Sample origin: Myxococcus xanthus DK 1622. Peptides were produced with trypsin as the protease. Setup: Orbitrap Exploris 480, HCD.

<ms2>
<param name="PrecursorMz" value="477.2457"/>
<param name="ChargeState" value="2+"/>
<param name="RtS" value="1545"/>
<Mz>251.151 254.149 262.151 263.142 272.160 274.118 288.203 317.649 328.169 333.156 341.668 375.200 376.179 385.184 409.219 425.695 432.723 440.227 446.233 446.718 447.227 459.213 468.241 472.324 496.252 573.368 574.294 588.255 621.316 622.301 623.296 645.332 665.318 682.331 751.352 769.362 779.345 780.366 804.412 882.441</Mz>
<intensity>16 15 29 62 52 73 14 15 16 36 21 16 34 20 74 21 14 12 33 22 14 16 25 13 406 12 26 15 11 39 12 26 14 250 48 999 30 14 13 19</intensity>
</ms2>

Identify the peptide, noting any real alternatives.
ALSWSFSR [confident]

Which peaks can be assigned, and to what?
769.362 y6
496.252 y4
682.331 y5
409.219 y3
274.118 internal SW
272.160 b3
751.352 y6-H2O
333.156 y5-NH3++
376.179 y6-H2O++
262.151 y2
468.241 p-H2O++
341.668 y5++
385.184 y6++
882.441 y7
254.149 b3-H2O
432.723 y7-H2O++
440.227 b4-H2O

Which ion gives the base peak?
At m/z 769.362: y6, corresponding to the last 6 residues (SWSFSR), charge 1+.

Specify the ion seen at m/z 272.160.
At m/z 272.160 the ion is b3, which denotes the first 3 residues (ALS), charge 1+.